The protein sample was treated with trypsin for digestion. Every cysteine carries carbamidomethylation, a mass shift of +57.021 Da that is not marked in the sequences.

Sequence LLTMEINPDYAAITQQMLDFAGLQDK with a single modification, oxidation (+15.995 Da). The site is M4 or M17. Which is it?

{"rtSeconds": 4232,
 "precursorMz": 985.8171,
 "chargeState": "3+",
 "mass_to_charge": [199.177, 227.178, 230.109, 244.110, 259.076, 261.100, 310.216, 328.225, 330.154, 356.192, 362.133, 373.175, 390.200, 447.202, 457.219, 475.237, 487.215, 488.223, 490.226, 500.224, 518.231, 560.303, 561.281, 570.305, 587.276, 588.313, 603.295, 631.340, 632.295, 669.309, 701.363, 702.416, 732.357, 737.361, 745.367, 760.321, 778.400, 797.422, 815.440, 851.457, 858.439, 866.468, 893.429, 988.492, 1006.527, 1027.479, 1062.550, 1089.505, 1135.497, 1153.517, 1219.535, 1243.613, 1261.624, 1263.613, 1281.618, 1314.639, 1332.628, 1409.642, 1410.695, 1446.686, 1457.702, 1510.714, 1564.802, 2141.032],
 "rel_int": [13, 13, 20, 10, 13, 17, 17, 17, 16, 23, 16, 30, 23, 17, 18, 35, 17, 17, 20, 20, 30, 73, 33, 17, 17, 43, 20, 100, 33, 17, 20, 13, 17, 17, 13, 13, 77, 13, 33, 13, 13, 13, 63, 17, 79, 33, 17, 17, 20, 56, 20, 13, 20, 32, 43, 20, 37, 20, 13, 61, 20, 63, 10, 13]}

Agreement with b5 at 588.313, y11 at 1281.618 and y13 at 1510.714 is found for M17 but not for M4. The answer is M17, corresponding to LLTMEINPDYAAITQQM(+15.99)LDFAGLQDK.

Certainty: 99%
Assigned peaks: 631.340 y6, 1006.527 y9, 778.400 y7, 560.303 y5, 893.429 y8, 1510.714 y13, 1281.618 y11, 588.313 b5, 1332.628 b12, 815.440 b7, 632.295 y11-H2O++, 1263.613 y11-H2O, 518.231 PDYAA internal, 373.175 y3-NH3, 390.200 y3, 1314.639 y23++, 1261.624 b11, 570.305 b5-H2O, 488.223 MEIN internal, 310.216 b3-H2O, 328.225 b3, 988.492 y9-H2O, 199.177 a2, 1243.613 b11-H2O, 2141.032 y19, 227.178 b2, 797.422 b7-H2O